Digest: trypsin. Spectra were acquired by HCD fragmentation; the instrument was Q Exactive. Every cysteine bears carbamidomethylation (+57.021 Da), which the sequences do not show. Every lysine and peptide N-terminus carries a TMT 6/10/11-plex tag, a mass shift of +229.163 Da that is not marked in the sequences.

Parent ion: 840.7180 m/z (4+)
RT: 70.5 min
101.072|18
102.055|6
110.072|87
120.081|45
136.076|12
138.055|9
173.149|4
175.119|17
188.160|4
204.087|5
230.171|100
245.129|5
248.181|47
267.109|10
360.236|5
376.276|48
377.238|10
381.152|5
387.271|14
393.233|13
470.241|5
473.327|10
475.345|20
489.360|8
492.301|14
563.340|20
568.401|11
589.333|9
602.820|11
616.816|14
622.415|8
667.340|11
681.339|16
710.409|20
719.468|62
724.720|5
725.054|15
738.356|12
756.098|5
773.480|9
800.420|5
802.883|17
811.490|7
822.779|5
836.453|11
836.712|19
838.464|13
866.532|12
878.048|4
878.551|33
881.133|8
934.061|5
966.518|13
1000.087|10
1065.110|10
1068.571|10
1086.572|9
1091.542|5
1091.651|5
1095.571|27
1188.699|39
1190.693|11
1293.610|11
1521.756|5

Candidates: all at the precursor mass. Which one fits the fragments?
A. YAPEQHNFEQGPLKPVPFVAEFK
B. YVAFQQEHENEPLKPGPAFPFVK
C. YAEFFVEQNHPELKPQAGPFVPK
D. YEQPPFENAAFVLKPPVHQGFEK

B fits best.

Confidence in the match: 99%
Interpreted peaks: 230.171 tag ion, 110.072 immonium H, 719.468 y_4, 376.276 y_1, 120.081 immonium F, 1188.699 y_9, 878.551 y_12++, 1095.571 b_7, 563.340 b_3, 710.409 b_4, 475.345 y_2, 101.072 immonium Q, 802.883 b_11++, 681.339 b_9++, 616.816 b_8++, 492.301 b_2, 393.233 b_1, 838.464 b_5, 966.518 b_6, 738.356 b_10++, 136.076 immonium Y, 866.532 y_5, 568.401 internal-PLK, 836.453 p-NH3++++, 267.109 internal-EH, 1000.087 y_14++, 1086.572 b_14++, 773.480 y_10++, 622.415 y_3, 881.133 b_19+++, 102.055 immonium E, 245.129 internal-FP, 470.241 internal-PGPAF, 360.236 y_4++, 381.152 internal-HEN, 724.720 b_14+++, 1091.651 y_8, 934.061 y_13-H2O++